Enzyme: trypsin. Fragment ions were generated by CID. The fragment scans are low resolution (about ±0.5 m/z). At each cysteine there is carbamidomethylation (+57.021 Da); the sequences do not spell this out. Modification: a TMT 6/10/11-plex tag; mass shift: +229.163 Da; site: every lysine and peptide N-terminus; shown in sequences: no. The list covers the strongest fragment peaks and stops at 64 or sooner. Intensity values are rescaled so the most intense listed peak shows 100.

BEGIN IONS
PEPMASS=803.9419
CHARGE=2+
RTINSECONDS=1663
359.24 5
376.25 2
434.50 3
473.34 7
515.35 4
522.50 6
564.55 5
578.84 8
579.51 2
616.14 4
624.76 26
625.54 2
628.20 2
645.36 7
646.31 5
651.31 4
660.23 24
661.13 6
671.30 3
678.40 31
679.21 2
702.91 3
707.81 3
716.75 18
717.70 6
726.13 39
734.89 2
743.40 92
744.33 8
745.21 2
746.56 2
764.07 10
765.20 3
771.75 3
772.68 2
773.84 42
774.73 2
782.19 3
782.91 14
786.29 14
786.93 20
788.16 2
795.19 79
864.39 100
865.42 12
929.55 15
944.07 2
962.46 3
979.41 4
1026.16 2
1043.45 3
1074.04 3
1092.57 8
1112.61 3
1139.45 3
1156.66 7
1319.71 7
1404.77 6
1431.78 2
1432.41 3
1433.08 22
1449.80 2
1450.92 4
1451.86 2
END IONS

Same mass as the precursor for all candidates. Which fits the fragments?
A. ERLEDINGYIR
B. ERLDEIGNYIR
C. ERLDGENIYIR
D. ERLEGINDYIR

C, peptide ERLDGENIYIR. b and y ion matches: 12 for A, 14 for B, 19 for C and 12 for D.

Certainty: almost certain
Fragment ions:
864.39 → y7
743.40 → b4
795.19 → prec-H2O(2+)
678.40 → y5
624.76 → y10(2+)
929.55 → b6
865.42 → y7+i
744.33 → b4+i
1092.57 → y9
1156.66 → b8
1319.71 → b9
1404.77 → a10
359.24 → b1
515.35 → b2
979.41 → y8
962.46 → y8-NH3
1043.45 → b7
679.21 → y5+i